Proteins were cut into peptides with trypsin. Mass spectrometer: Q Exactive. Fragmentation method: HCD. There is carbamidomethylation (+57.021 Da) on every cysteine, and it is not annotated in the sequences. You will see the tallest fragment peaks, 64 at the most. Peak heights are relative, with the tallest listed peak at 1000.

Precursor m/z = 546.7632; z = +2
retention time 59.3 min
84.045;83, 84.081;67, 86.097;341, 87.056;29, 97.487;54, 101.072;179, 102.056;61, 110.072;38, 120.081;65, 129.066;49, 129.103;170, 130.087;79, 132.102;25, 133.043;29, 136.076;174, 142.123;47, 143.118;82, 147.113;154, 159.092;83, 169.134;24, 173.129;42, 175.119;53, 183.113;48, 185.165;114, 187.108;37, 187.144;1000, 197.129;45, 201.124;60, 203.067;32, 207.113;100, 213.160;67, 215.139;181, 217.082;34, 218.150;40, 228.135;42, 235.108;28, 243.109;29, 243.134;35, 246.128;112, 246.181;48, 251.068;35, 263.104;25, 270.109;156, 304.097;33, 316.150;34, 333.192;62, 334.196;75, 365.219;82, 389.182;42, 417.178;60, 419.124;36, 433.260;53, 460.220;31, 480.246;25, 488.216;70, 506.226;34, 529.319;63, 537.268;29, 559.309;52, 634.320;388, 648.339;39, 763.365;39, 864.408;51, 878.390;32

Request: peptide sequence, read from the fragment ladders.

The 2+ precursor at m/z 546.7632 corresponds to a neutral mass of 1091.512 Da.

y series (read from the C-terminus; start 19.018, water plus a proton):
y1 147.113: +128.095 = K
y2 218.150: +71.037 = A
y3 365.219: +147.069 = F
y4 480.246: +115.027 = D
y5 537.268: +57.022 = G
y6 634.320: +97.052 = P
y8 878.390: +244.070 = possibly D + E, or M(+15.99) + P (order not shown)
Last y -> MH+ (whole peptide): 214.13 = possibly L/I + T (order not shown)

Partial sequence: {214.13}{244.070}PGDFAK.

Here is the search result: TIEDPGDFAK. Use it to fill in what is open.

TI accounts for the 214.13 gap (calc. 214.132).
ED accounts for the 244.070 gap (calc. 244.070).
The whole peptide comes to 1091.514 Da, against 1091.512 measured.

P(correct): 99%
Peak annotations:
147.113	y1
218.150	y2
365.219	y3
480.246	y4
537.268	y5
634.320	y6
878.390	y8
215.139	b2
129.103	y1-18
130.087	y1-17
201.124	y2-17
197.129	b2-18
187.144	a2
235.108	internal DF-28
243.134	internal IE
263.104	internal DF
270.109	internal DPG
417.178	internal PGDF
488.216	internal PGDFA
84.045	Imm-E-18
84.081	Imm-K-17
86.097	Imm-L/I
102.056	Imm-E
120.081	Imm-F